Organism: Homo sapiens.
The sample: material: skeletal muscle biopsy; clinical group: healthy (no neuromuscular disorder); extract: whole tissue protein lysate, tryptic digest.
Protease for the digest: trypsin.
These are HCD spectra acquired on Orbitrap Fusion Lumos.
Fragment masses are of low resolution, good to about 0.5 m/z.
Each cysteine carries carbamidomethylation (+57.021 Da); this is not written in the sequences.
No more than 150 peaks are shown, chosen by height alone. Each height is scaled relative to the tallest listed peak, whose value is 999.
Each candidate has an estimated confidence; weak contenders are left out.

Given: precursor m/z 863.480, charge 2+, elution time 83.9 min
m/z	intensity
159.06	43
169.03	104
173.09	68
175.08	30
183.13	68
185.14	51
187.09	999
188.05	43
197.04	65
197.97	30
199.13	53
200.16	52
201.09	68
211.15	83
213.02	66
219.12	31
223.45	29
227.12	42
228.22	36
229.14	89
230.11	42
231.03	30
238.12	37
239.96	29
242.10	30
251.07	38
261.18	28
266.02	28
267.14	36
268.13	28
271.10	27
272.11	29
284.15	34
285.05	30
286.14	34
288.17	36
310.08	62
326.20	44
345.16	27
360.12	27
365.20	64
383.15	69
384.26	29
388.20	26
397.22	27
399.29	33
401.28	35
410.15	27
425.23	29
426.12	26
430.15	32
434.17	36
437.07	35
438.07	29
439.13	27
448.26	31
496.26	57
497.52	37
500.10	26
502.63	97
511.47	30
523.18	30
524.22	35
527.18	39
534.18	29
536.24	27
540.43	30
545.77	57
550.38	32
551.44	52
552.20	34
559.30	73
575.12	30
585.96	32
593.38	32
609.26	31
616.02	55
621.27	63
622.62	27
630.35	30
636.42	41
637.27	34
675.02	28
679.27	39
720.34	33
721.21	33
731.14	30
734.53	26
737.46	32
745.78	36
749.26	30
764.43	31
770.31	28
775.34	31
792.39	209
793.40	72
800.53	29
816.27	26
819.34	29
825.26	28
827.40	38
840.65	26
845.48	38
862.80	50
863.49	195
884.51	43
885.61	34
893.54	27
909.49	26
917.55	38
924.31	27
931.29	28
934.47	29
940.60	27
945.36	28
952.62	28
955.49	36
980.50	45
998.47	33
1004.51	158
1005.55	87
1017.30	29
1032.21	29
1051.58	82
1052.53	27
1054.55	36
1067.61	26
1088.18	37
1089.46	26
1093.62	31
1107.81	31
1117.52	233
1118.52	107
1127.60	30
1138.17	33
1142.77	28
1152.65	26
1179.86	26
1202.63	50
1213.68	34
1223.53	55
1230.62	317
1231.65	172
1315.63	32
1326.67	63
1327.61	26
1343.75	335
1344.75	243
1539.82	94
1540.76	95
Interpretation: HIADLAGNPDLILPVPA (0.99)
Modified residues: none
Theoretical neutral mass: 1724.9461 Da
Explained intensity: 45%
Species: Homo sapiens
Observed mass: 1724.945 Da
Termini: one end was not made by the enzyme
Residues whose order the peaks leave open: H1-I2, A3-A6, G7-N8, P9-D10, P16-A17
Fragment ions: y2 at 187.09, b13 at 1343.75, b12 at 1230.62, b13 isotope at 1344.75, b11 at 1117.52, b8 at 792.39, b12 isotope at 1231.65, b10 at 1004.51, b11 isotope at 1118.52, y2-H2O at 169.03, b10++ at 502.63, b15 isotope at 1540.76, b15 at 1539.82, b10 isotope at 1005.55, b8 isotope at 793.40, y4 at 383.15, y4-H2O at 365.20, b6 at 621.27, b13-NH3 at 1326.67, y5 at 496.26, b2 at 251.07, y3 at 286.14, b12-NH3 at 1213.68, a6 at 593.38, b8-NH3 at 775.34, y9 at 934.47, b13-NH3 isotope at 1327.61